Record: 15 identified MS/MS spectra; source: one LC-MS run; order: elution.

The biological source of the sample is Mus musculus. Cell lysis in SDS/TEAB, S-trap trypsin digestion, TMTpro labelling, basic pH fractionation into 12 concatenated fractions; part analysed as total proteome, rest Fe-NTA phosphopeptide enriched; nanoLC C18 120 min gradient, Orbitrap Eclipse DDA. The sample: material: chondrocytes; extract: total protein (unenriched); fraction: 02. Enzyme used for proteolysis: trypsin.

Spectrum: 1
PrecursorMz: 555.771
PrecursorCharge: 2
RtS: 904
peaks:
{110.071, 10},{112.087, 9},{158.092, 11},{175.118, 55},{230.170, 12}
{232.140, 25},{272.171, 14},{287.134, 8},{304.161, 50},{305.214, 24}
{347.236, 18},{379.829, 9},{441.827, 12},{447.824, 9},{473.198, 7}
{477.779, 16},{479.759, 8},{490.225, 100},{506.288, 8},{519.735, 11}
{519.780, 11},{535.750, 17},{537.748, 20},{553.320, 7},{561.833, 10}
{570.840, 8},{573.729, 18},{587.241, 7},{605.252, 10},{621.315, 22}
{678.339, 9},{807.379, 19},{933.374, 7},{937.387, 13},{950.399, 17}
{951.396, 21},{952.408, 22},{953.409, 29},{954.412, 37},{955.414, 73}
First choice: (+304.21)-SNDGEER
Confidence: secure
Monoisotopic mass: 1109.5274 Da
Protein: Sister chromatid cohesion protein PDS5 homolog A (Pds5a, Q6A026)
Location: 292-298
Peak identities: 112.087 = imm. R-NH3, 158.092 = y1-NH3, 175.118 = y1, 287.134 = y2-NH3, 304.161 = y2, 305.214 = tag ion, 473.198 = y4-NH3, 490.225 = y4, 506.288 = b2, 587.241 = y5-H2O, 605.252 = y5, 621.315 = b3, 678.339 = b4, 807.379 = b5

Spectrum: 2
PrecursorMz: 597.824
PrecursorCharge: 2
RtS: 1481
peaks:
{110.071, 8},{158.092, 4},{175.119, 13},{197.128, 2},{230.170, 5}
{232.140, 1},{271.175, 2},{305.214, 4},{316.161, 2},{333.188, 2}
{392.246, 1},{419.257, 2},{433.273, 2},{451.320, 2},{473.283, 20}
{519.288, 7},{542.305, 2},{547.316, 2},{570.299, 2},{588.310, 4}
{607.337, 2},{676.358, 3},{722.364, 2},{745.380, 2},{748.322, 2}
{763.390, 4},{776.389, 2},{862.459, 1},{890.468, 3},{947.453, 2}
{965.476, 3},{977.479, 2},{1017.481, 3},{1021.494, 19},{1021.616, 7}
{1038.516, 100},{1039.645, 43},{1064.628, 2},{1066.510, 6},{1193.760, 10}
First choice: (+304.21)-NQESVTGR
Confidence: secure
Monoisotopic mass: 1193.6325 Da
Protein: Condensin-2 complex subunit G2 (Ncapg2, Q6DFV1)
Location: 692-699
Peak identities: 158.092 = y1-NH3, 175.119 = y1, 232.140 = y2, 305.214 = tag ion, 316.161 = y3-NH3, 333.188 = y3, 419.257 = b1, 519.288 = y5, 547.316 = b2, 676.358 = b3, 745.380 = b4-H2O, 763.390 = b4, 776.389 = y7, 862.459 = b5

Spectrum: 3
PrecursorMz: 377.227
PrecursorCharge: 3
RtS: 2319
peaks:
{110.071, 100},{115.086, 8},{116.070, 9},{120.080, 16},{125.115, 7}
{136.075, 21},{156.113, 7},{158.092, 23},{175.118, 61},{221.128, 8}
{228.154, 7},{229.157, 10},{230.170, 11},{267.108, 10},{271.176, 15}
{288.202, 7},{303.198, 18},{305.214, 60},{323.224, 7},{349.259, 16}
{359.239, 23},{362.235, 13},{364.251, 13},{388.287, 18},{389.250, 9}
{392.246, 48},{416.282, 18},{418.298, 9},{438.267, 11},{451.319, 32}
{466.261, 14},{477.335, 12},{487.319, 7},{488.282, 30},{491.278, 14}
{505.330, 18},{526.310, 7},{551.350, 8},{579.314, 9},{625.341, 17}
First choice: (+304.21)-SIHEALR
Confidence: secure
Monoisotopic mass: 1128.6576 Da
Protein: Junction-mediating and -regulatory protein (Jmy, Q9QXM1)
Location: 954-960
Peak identities: 110.071 = imm. H, 158.092 = y1-NH3, 175.118 = y1, 267.108 = internal-HE, 271.176 = y2-NH3, 288.202 = y2, 305.214 = tag ion, 359.239 = y3, 364.251 = a1, 392.246 = b1, 477.335 = a2, 487.319 = b2-H2O, 488.282 = y4, 505.330 = b2, 625.341 = y5

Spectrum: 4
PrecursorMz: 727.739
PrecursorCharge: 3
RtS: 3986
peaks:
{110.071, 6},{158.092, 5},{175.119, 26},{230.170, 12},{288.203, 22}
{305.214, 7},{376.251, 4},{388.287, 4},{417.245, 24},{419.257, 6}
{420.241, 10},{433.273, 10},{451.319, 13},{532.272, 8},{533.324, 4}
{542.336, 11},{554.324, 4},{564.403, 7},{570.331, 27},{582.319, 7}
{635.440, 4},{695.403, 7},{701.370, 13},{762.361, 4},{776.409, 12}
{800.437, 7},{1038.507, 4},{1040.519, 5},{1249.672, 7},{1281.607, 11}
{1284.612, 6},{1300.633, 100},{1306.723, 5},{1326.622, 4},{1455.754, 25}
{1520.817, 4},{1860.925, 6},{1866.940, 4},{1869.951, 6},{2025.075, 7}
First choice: (+304.21)-DIQDVNVEEEK(+304.21)VR
Confidence: probable
Monoisotopic mass: 2180.1934 Da
Protein: Cytochrome b-245 chaperone 1 (Cybc1, Q3TYS2)
Location: 106-118
Peak identities: 158.092 = y1-NH3, 175.119 = y1, 305.214 = tag ion, 420.241 = b1, 533.324 = b2, 776.409 = b4, 1306.723 = y8, 1520.817 = y10
Likely interfering peptide: (+304.21)-AGHMVPSDQGEMALK(+304.21), charge 3, m/z 727.05; its peaks: 433.273 = b2, 451.319 = y1, 564.403 = y2, 570.331 = b3, 635.440 = y3, 701.370 = b4, 800.437 = b5

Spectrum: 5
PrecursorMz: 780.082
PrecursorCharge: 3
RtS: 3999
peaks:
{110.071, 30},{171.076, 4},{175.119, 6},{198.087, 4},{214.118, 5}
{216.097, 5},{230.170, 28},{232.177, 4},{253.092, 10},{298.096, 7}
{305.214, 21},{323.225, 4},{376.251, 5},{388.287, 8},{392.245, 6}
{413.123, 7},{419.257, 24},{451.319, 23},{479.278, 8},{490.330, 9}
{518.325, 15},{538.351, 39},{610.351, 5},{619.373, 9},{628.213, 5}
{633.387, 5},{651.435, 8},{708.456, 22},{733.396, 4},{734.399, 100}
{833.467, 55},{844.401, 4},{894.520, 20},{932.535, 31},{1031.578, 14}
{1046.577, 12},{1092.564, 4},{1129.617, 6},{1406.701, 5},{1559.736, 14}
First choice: (+304.21)-NVTDVVNTC(+57.02)HDAGISK(+304.21)
Confidence: secure
Monoisotopic mass: 2337.2244 Da
Protein: RNA-splicing ligase RtcB homolog (Rtcb, Q99LF4)
Location: 477-492
Peak identities: 110.071 = imm. H, 198.087 = internal-NT-H2O, 214.118 = internal-VN, 216.097 = internal-NT, 253.092 = internal-HD, 298.096 = internal-C(+57.02)H, 305.214 = tag ion, 413.123 = internal-C(+57.02)HD, 419.257 = b1, 451.319 = y1, 490.330 = a2, 518.325 = b2, 538.351 = y2, 619.373 = b3, 651.435 = y3, 708.456 = y4, 734.399 = b4, 833.467 = b5, 844.401 = b13²⁺, 894.520 = y6, 932.535 = b6, 1031.578 = y7, 1046.577 = b7, 1129.617 = b8-H2O, 1406.701 = y10, 1559.736 = b11

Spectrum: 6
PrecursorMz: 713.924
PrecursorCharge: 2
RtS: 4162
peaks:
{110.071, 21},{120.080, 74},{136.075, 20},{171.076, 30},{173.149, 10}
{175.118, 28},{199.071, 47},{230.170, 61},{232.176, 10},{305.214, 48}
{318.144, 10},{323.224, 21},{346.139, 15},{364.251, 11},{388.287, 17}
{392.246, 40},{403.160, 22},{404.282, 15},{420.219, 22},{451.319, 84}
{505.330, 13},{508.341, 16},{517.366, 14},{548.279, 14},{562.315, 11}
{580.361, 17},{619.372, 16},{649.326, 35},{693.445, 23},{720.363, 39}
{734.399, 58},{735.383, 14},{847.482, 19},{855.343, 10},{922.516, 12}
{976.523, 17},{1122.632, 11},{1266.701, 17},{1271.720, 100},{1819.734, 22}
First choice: (+304.21)-SLNDLEK(+304.21)
Confidence: probable
Runners-up: (+304.21)-SLNDIEK(+304.21) [outside chance]
Monoisotopic mass: 1425.8324 Da
Peak identities (first sequence): 305.214 = tag ion, 364.251 = a1, 392.246 = b1, 451.319 = y1, 505.330 = b2, 580.361 = y2, 619.372 = b3, 693.445 = y3, 734.399 = b4, 847.482 = b5, 922.516 = y5, 976.523 = b6

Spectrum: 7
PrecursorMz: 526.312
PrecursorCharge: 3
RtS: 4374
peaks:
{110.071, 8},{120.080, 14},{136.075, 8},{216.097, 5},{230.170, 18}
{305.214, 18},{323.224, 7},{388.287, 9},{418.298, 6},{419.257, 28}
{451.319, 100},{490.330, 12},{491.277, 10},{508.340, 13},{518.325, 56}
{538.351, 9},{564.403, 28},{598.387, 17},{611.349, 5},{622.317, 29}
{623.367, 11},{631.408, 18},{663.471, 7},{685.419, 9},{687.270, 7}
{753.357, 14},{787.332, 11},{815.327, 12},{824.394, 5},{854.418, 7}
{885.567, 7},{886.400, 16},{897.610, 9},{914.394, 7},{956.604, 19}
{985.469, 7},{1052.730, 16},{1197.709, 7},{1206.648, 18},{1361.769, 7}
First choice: (+304.21)-NVISSSSFK(+304.21)
Confidence: secure
Monoisotopic mass: 1575.9118 Da
Protein: COP9 signalosome complex subunit 1 (Gps1, Q99LD4)
Location: 289-297
Peak identities: 120.080 = imm. F, 305.214 = tag ion, 419.257 = b1, 451.319 = y1, 490.330 = a2, 518.325 = b2, 598.387 = y2, 631.408 = b3, 685.419 = y3

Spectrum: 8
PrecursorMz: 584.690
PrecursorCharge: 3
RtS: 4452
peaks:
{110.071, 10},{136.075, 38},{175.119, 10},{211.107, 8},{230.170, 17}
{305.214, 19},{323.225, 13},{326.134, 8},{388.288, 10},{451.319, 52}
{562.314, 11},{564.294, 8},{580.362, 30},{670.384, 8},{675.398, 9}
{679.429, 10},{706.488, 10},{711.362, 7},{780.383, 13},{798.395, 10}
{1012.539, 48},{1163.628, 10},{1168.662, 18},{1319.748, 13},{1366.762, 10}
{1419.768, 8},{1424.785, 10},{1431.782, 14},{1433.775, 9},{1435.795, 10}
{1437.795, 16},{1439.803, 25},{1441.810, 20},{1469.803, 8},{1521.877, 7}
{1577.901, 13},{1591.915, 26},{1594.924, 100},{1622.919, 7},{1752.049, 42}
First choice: (+304.21)-QELLEEVRK(+304.21)
Confidence: probable
Monoisotopic mass: 1751.0438 Da
Protein: Vasodilator-stimulated phosphoprotein (Vasp, P70460)
Location: 344-352
Peak identities: 305.214 = tag ion, 451.319 = y1, 562.314 = b2, 675.398 = b3, 706.488 = y3, 1752.049 = precursor

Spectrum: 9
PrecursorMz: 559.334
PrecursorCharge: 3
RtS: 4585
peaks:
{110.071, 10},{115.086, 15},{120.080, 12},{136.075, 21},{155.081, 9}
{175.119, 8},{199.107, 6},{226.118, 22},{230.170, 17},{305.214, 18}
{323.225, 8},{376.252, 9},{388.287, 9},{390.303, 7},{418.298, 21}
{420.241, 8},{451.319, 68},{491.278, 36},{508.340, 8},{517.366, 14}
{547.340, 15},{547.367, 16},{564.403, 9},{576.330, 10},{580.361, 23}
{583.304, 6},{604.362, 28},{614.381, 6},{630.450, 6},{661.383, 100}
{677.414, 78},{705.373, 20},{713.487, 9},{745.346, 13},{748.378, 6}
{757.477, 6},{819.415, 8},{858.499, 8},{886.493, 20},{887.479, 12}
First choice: (+304.21)-ADLGPQLPEK(+304.21)
Confidence: secure
Monoisotopic mass: 1674.9802 Da
Protein: Lysine-rich nucleolar protein 1 (Knop1, Q9Z2Q2)
Location: 8-17
Peak identities: 155.081 = internal-GP, 226.118 = internal-PQ, 305.214 = tag ion, 376.252 = b1, 451.319 = y1, 491.278 = b2, 580.361 = y2, 604.362 = b3, 661.383 = b4, 677.414 = y3, 858.499 = a6, 886.493 = b6

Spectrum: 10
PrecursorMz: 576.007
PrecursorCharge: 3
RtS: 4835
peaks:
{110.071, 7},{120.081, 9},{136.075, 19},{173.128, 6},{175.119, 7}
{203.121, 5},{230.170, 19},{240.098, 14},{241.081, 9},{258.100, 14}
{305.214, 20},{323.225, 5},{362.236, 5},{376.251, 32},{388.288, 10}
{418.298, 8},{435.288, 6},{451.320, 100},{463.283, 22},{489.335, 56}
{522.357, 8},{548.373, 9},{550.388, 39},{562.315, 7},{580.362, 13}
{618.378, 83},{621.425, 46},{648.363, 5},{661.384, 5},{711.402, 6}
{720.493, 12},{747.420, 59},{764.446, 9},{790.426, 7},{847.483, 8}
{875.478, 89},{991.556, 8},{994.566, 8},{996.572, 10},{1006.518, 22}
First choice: (+304.21)-AIEEQMVAVK(+304.21)
Confidence: secure
Monoisotopic mass: 1724.9992 Da
Protein: RNA cytidine acetyltransferase (Nat10, Q8K224)
Location: 913-922
Peak identities: 305.214 = tag ion, 376.251 = b1, 451.320 = y1, 489.335 = b2, 550.388 = y2, 618.378 = b3, 621.425 = y3, 720.493 = y4, 747.420 = b4, 847.483 = a5, 875.478 = b5, 1006.518 = b6

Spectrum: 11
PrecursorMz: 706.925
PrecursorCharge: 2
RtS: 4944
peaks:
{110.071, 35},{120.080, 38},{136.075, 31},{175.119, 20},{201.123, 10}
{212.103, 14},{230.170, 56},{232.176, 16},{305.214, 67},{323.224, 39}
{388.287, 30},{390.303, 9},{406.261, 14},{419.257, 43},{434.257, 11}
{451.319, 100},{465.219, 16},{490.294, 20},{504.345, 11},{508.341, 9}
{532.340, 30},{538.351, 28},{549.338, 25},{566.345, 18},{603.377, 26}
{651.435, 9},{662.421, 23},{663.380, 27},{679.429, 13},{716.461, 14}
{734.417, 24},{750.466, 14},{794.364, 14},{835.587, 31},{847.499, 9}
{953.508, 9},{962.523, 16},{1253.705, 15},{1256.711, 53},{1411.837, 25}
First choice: (+304.21)-NLMALDK(+304.21)
Confidence: secure
Monoisotopic mass: 1411.8354 Da
Protein: Myoferlin (Myof, Q69ZN7)
Location: 1137-1143
Peak identities: 305.214 = tag ion, 419.257 = b1, 451.319 = y1, 504.345 = a2, 532.340 = b2, 566.345 = y2, 663.380 = b3, 679.429 = y3, 734.417 = b4, 750.466 = y4, 847.499 = b5, 962.523 = b6

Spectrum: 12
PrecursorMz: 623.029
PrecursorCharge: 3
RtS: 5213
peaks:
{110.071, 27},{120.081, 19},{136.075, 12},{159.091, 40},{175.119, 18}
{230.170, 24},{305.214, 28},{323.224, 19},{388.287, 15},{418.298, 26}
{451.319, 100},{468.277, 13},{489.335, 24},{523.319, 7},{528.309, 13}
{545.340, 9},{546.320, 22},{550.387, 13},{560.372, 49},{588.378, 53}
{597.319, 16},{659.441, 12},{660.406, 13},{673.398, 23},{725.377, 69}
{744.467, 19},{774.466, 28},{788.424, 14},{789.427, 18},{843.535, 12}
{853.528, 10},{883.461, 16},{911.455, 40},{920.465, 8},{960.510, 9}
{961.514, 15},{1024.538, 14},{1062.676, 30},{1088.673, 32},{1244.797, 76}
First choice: (+304.21)-YEQWIVGVHK(+304.21)
Confidence: secure
Monoisotopic mass: 1866.0649 Da
Protein: Antiviral innate immune response receptor RIG-I (Rigi, Q6Q899)
Location: 510-519
Peak identities: 110.071 = imm. H, 136.075 = imm. Y, 159.091 = imm. W, 305.214 = tag ion, 451.319 = y1, 468.277 = b1, 588.378 = y2, 597.319 = b2, 725.377 = b3, 744.467 = y4, 843.535 = y5, 883.461 = a4, 911.455 = b4, 1024.538 = b5

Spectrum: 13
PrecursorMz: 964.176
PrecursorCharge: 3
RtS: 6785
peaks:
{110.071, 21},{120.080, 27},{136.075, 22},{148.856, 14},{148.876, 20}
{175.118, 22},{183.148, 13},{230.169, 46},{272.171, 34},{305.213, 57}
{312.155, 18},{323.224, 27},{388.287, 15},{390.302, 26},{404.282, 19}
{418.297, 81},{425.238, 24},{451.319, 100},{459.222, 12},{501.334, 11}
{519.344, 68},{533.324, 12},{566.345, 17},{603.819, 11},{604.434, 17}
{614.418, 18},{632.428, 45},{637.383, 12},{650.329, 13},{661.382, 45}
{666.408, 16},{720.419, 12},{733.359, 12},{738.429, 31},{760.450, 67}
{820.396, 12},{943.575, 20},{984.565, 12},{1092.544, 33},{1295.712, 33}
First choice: (+304.21)-VEQVPIVDIM(+15.99)FNDFGEASQK(+304.21)
Confidence: probable
Monoisotopic mass: 2889.5079 Da
Protein: Collagen alpha-1(V) chain (Col5a1, O88207)
Location: 1807-1826
Peak identities: 120.080 = imm. F, 305.213 = tag ion, 404.282 = b1, 425.238 = y5-NH3²⁺, 451.319 = y1, 533.324 = b2, 650.329 = y9²⁺, 661.382 = b3, 666.408 = y3, 720.419 = y4-NH3, 760.450 = b4

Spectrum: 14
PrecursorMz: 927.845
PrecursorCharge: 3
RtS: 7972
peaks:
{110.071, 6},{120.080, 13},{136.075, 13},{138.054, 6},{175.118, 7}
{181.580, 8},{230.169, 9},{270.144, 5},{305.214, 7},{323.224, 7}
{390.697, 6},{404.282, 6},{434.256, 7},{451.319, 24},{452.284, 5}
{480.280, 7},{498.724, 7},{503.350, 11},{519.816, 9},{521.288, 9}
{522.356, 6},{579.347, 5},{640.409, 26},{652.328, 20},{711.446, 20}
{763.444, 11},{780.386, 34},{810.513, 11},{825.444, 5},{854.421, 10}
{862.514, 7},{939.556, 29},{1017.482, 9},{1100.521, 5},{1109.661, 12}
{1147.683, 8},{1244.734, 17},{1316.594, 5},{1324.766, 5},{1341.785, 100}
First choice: (+304.21)-ESMQM(+15.99)SLSLLPPTALVGLITFGR
Confidence: probable
Monoisotopic mass: 2780.5141 Da
Protein: Protein transport protein Sec23A (Sec23a, Q01405)
Location: 149-171
Peak identities: 120.080 = imm. F, 175.118 = y1, 270.144 = internal-PTA, 305.214 = tag ion, 434.256 = b1, 480.280 = internal-PPTAL, 521.288 = b2, 579.347 = internal-PPTALV, 652.328 = b3, 763.444 = y7, 780.386 = b4, 862.514 = y8, 1147.683 = y11, 1244.734 = y12, 1324.766 = y13-NH3, 1341.785 = y13

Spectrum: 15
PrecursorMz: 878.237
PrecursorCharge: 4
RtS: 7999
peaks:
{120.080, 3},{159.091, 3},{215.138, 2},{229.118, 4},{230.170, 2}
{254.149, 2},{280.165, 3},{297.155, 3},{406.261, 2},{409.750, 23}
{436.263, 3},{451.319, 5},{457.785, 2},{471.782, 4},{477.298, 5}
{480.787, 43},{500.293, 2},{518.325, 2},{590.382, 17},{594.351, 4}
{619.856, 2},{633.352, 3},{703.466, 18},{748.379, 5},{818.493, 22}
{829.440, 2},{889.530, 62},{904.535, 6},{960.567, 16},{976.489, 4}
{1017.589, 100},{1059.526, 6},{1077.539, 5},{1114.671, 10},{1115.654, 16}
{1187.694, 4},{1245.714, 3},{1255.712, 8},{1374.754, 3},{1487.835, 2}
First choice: (+304.21)-GGVDDEVTLSAYITIALLEMPLPVTHPVVR
Confidence: probable
Monoisotopic mass: 3508.9176 Da
Protein: Alpha-2-macroglobulin (A2M, Q7SIH1)
Location: 1130-1159
Peak identities: 518.325 = b3, 633.352 = b4, 748.379 = b5, 904.535 = y8, 976.489 = b7, 1059.526 = b8-H2O, 1077.539 = b8, 1114.671 = y10, 1245.714 = y11, 1374.754 = y12, 1487.835 = y13